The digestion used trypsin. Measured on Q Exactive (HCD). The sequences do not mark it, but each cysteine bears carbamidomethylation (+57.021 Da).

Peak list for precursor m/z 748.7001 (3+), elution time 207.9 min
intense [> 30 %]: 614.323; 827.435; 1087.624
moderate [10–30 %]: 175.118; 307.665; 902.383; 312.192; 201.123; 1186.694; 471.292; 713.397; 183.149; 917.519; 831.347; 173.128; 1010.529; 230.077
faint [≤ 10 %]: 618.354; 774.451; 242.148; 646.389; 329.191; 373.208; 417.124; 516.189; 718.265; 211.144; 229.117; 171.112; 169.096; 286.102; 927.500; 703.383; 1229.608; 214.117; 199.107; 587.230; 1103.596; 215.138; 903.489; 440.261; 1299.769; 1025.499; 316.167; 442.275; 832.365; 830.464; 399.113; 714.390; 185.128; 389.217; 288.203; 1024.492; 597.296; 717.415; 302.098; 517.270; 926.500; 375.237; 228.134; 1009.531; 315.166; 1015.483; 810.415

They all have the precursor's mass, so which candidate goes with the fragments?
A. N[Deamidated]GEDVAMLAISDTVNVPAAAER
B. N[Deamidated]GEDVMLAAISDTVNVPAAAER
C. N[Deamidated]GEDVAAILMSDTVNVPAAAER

Answer: A (N[Deamidated]GEDVAMLAISDTVNVPAAAER). Matched fragment ions of the b and y series: 16 for A, 14 for B and 13 for C.

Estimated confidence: 98%
Peak annotations:
* 175.118 = y1
* 517.270 = y5
* 614.323 = y6
* 307.665 = y6^2
* 713.397 = y7
* 827.435 = y8
* 926.500 = y9
* 1229.608 = y12
* 302.098 = b3
* 417.124 = b4
* 516.189 = b5
* 587.230 = b6
* 718.265 = b7
* 831.347 = b8
* 902.383 = b9
* 1015.483 = b10
* 597.296 = y6-NH3
* 810.415 = y8-NH3
* 1009.531 = y10-H2O
* 1010.529 = y10-NH3
* 399.113 = b4-H2O
* 169.096 = internal PA
* 171.112 = internal VA
* 173.128 = internal IS-CO
* 185.128 = internal LA
* 201.123 = internal IS
* 214.117 = internal VN
* 315.166 = internal TVN
* 316.167 = internal AML